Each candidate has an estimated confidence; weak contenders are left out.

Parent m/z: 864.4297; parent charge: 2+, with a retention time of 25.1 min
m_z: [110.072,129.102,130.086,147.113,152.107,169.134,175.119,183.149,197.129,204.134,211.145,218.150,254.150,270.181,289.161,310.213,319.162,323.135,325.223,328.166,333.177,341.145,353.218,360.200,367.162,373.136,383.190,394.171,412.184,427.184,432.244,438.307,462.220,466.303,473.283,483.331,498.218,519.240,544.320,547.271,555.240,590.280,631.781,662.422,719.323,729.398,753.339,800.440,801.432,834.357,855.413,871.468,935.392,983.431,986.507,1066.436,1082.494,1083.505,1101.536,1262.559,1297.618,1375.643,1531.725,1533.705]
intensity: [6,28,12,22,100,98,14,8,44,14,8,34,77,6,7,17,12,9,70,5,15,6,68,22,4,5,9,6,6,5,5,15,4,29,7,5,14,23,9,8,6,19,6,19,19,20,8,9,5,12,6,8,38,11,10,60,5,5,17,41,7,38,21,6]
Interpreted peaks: 147.113 = y1+ | 218.150 = y2+ | 333.177 = y3+ | 462.220 = y4+ | 519.240 = y5+ | 590.280 = y6+ | 719.323 = y7+ | 935.392 = y9+ | 1066.436 = y10+ | 1262.559 = y11+ | 631.781 = y11++ | 1375.643 = y12+ | 1531.725 = y14+ | 197.129 = b2+ | 254.150 = b3+ | 353.218 = b4+ | 466.303 = b5+ | 662.422 = b6+ | 129.102 = y1-H2O+ | 130.086 = y1-NH3+ | 169.134 = a2+ | 325.223 = a4+ | 438.307 = a5+ | 270.181 = GVL internal | 310.213 = LK(cr) internal | 328.166 = K(cr)M internal | 373.136 = DEAG internal
Suggested sequence: PVGVLK(cr)MTDEAGEDAK
Confidence: 0.90
PTMs: crotonylation on K6 | Explained intensity: 67% | Protein: Inorganic pyrophosphatase (ppa, P0A7B0) | Organism: Escherichia coli | Precursor neutral mass: 1726.845 Da | Residues whose order the peaks leave open: P1-V2, T8-D9

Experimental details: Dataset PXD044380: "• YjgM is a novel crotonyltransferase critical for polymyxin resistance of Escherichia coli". Source species: Escherichia coli. Experimental condition: material: whole-cell protein; genotype: wild type; extract: crotonyl-lysine peptide enrichment. The protease here was trypsin. Note that the data were acquired on Q Exactive with HCD fragmentation.